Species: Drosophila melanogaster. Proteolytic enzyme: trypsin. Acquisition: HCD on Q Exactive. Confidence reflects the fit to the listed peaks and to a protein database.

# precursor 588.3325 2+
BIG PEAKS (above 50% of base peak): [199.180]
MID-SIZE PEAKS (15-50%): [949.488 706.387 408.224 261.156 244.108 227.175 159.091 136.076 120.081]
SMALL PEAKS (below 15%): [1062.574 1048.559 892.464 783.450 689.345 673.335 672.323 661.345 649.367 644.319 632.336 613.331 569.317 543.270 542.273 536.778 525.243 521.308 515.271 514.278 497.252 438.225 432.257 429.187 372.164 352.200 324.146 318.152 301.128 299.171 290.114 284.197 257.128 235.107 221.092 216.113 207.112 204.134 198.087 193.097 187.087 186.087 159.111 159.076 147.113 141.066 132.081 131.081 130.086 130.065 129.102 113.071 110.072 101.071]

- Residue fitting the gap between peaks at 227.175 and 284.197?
  The observed gap, 57.022, agrees with the residue mass of glycine (G), 57.021.

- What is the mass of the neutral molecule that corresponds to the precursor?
  It comes to 1174.650 Da, via (m/z − 1.00728) × 2.

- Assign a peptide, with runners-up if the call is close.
  LIGWGQIFGGK
Estimated probability: 99%

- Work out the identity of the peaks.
  199.180 = a2, 949.488 = y9, 408.224 = y4, 706.387 = y7, 261.156 = y3, 159.091 = imm. W, 227.175 = b2, 120.081 = imm. F, 244.108 = GW internal, 521.308 = y5, 129.102 = y1-H2O, 216.113 = GW-CO internal, 147.113 = y1, 892.464 = y8, 186.087 = GQ internal, 204.134 = y2, 130.086 = y1-NH3, 299.171 = GQI internal, 429.187 = GWGQ internal, 284.197 = b3, 1062.574 = y10, 649.367 = y6, 632.336 = y6-NH3, 372.164 = WGQ internal, 438.225 = y8-NH3^2, 101.071 = imm. Q, 301.128 = GWG internal

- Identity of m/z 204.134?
  That's y2 at m/z 204.134, in other words the last 2 residues (GK), charge 1+.

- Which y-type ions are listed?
  y1, y2, y3, y4, y5, y6, y7, y8, y9 and y10.